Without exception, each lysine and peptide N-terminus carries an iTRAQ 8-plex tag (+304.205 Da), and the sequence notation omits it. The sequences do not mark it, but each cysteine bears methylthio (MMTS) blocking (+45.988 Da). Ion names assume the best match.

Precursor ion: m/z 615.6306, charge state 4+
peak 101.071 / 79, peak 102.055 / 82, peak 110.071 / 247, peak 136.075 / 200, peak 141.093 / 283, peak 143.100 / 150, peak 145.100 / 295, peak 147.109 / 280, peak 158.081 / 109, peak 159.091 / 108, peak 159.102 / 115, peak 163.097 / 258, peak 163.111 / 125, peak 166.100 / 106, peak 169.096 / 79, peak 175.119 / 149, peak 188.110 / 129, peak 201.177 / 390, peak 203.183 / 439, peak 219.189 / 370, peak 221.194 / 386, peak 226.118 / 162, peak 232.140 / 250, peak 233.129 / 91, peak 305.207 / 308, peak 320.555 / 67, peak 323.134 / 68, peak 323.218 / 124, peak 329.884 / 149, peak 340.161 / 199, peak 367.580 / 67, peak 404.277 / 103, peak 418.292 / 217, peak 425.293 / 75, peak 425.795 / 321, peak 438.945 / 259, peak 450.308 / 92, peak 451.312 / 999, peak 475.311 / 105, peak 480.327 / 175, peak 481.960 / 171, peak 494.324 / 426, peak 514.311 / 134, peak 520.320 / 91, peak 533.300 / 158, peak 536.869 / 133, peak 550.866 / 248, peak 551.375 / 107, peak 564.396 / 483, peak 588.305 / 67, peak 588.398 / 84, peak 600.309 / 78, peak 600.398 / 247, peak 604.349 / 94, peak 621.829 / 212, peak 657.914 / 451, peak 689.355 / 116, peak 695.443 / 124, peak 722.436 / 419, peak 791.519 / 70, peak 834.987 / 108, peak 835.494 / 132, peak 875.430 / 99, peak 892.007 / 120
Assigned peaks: 101.071 -> Imm-Q, 102.055 -> Imm-E, 110.071 -> Imm-H, 226.118 -> PQ internal, 305.207 -> intact tag, 329.884 -> b3^3+, 367.580 -> b4^3+, 418.292 -> b1, 425.795 -> b2^2+, 438.945 -> b6^3+, 451.312 -> y1, 481.960 -> b7^3+, 494.324 -> b3^2+, 514.311 -> b8^3+, 550.866 -> b4^2+, 564.396 -> y2, 600.398 -> b5^2+, 657.914 -> b6^2+, 722.436 -> b7^2+, 791.519 -> y4, 834.987 -> b9^2+, 835.494 -> b9^2+ isotope, 892.007 -> b10^2+
Top hit: LKHLVDEPQNLIK (99%)
Molecular formula: C91[13C]21H191N28[15N]3O29 | Calculated mass: 2458.5040 Da | Mass error: -4.3 ppm | Explained intensity: 47% | Backbone bonds with an ion: 12 of 12 | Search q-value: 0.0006 | From protein: Albumin (ALB, P02769) | Position in protein: 400-412 | Stretches of unproven order: none

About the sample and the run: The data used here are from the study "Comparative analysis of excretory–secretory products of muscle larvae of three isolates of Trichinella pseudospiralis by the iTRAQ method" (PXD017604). The specimen is from Trichinella pseudospiralis. ES proteins digested enzymatically, labelled with iTRAQ (113/117 USA, 114/118 AUS, 115/119 RUS), pooled and fractionated; LC-MS/MS on Q Exactive. Conditions of this sample: material: excretory-secretory products of muscle larvae; time: muscle larva stage; isolates mixed: USA, Australia, Russia (2 channels each). Peptides were generated by digestion with trypsin. What were the spectra measured on? Q Exactive.